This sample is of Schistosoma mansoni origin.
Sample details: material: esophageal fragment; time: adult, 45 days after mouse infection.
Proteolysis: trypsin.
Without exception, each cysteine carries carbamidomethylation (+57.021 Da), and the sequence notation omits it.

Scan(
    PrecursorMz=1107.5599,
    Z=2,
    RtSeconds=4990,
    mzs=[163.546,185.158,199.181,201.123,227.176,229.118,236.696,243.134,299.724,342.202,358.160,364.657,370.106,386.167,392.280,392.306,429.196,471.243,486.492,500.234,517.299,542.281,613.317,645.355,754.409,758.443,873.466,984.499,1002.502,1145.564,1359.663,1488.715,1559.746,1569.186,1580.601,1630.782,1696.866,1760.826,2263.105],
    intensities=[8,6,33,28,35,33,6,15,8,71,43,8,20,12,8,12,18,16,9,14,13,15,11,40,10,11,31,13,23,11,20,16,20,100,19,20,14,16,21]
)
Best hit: LIDLEAAEDEIEDIQQEIK
P(correct): 99%
Modified residues: none; Calculated monoisotopic mass: 2213.0951 Da; Mass error: +4.6 ppm; Explained intensity: 62%; Backbone bonds with an ion: 11 of 18; Protein: non-specific serine/threonine protein kinase (G4VR95); Location: 49-67
Matched peaks: {"y4": 517.30, "y5 +Q": 645.36, "y6 +I": 758.44, "y7 +D": 873.47, "y8 +E": 1002.50, "y11 +DEI": 1359.66, "y12 +E": 1488.72, "y13 +A": 1559.75, "y14 +A": 1630.78, "b2 +LI": 227.18, "b3 +D": 342.20, "y8-H2O": 984.50, "a2": 199.18, "ID-CO internal": 201.12, "ID internal": 229.12, "LE internal": 243.13, "DLE internal": 358.16, "QQE internal": 386.17, "DLEA internal": 429.20, "IDLE internal": 471.24}